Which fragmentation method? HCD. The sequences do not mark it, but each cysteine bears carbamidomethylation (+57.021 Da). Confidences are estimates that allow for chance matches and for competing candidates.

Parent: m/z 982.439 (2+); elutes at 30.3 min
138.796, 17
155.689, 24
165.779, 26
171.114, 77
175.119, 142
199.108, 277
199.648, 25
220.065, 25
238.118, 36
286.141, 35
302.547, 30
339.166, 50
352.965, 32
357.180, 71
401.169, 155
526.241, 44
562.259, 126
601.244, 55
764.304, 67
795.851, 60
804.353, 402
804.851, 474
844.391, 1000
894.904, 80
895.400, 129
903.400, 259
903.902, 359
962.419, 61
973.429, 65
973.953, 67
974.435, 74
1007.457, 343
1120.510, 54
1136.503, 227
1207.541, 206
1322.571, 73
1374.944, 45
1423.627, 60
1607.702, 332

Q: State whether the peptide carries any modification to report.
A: None to report.

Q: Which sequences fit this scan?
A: ASPTPSTDAEYPANGSGADR, 99%

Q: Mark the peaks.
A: y1 175.119; y6 562.259; y9 844.391; y10 1007.457; y11 1136.503; y12 1207.541; y13 1322.571; y14 1423.627; y16 1607.702; y16 2+ 804.353; y18 2+ 903.400; b4 357.180; y16-NH3 2+ 795.851; b3-H2O 238.118; b4-H2O 339.166; parent-H2O 2+ 973.429; PT-CO internal 171.114; PT internal 199.108; SPT internal 286.141; PSTD internal 401.169; y16 2+ 13C 804.851; y18 2+ 13C 903.902

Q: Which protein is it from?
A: Cytoplasmic protein NCK2 (NCK2, O43639), residues 89 to 108.